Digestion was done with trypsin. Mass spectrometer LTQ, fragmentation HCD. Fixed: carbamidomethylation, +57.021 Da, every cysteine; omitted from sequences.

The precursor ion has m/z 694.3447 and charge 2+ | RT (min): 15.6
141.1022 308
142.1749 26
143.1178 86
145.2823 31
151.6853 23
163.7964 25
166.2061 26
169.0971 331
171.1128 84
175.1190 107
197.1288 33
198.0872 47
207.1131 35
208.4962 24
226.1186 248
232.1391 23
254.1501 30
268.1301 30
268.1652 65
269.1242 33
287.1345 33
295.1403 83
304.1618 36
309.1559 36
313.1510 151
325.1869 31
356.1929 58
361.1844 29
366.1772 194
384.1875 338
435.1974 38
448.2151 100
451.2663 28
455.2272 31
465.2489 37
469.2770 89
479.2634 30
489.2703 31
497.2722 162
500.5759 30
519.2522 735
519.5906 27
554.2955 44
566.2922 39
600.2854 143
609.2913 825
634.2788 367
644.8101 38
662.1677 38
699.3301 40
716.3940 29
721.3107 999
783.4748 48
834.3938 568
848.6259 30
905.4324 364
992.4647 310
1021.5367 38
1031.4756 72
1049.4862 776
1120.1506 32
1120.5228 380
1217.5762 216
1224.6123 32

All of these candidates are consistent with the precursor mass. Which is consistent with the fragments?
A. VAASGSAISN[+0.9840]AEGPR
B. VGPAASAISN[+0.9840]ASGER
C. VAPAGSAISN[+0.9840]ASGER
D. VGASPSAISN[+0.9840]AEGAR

VAPAGSAISN[+0.9840]ASGER, candidate C. Number of matched b and y ions: 5 for A, 14 for B, 18 for C and 2 for D.

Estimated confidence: 99%
Peak assignments: y7 = 721.3107; y13++ = 609.2913; y11 = 1049.4862; y5 = 519.2522; y8 = 834.3938; y12 = 1120.5228; y6 = 634.2788; y9 = 905.4324; internal PAGSA = 384.1875; internal AP = 169.0971; y10 = 992.4647; internal AP-CO = 141.1022; internal PAG = 226.1186; y13 = 1217.5762; internal PAGSAI = 497.2722; internal PAGS = 313.1510; y13-H2O++ = 600.2854; y1 = 175.1190; y4 = 448.2151; a2 = 143.1178; b2 = 171.1128; y11-H2O = 1031.4756; b3 = 268.1652; b7 = 554.2955; y14++ = 644.8101; b6-H2O = 465.2489; y2 = 304.1618; y2-NH3 = 287.1345; y3 = 361.1844